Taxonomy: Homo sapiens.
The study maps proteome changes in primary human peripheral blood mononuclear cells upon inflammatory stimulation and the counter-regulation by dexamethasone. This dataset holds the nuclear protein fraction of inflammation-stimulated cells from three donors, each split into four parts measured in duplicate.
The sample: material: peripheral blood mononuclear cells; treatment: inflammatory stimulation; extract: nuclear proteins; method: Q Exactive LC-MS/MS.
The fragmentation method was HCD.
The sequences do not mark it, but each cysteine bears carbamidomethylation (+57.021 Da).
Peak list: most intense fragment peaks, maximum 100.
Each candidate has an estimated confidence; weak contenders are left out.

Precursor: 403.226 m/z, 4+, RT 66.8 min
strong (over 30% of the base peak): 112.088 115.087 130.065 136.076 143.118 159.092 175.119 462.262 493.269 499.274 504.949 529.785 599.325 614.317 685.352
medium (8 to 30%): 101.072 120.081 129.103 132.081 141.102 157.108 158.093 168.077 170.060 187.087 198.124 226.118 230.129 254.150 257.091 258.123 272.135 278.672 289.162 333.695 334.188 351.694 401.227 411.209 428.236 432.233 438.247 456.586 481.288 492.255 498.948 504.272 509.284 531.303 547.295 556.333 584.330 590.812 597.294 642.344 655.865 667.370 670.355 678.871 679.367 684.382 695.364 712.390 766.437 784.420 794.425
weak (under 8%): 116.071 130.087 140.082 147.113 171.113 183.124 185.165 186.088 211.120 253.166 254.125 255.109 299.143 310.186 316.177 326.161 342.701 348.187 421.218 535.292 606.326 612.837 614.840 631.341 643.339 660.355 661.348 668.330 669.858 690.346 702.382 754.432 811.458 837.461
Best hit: PQGIRAWVAWRNR
Confidence: 0.99
Modifications: none | Molecular formula: C73H112N26O16 | Share of listed intensity explained: 49% | Bonds covered: 8 of 12 | Measured neutral mass: 1608.875 Da
Fragment assignments: 175.119 is y1; 289.162 is y2; 631.341 is y4; 316.177 is y4²⁺; 211.120 is y4³⁺; 702.382 is y5; 351.694 is y5²⁺; 401.227 is y6²⁺; 529.785 is y8²⁺; 462.262 is y11³⁺; 504.949 is y12³⁺; 226.118 is b2; 157.108 is y1-H2O; 158.093 is y1-NH3; 272.135 is y2-NH3; 428.236 is y3-NH3; 614.317 is y4-NH3; 685.352 is y5-NH3; 784.420 is y6-NH3; 599.325 is y9-NH3²⁺; 655.865 is y10-NH3²⁺; 684.382 is y11-NH3²⁺; 198.124 is a2; 143.118 is int GI-CO; 171.113 is int GI; 186.088 is int QG; 230.129 is int AW-CO; 258.123 is int AW; 101.072 is immonium Q; 112.088 is immonium R-NH3; 159.092 is immonium W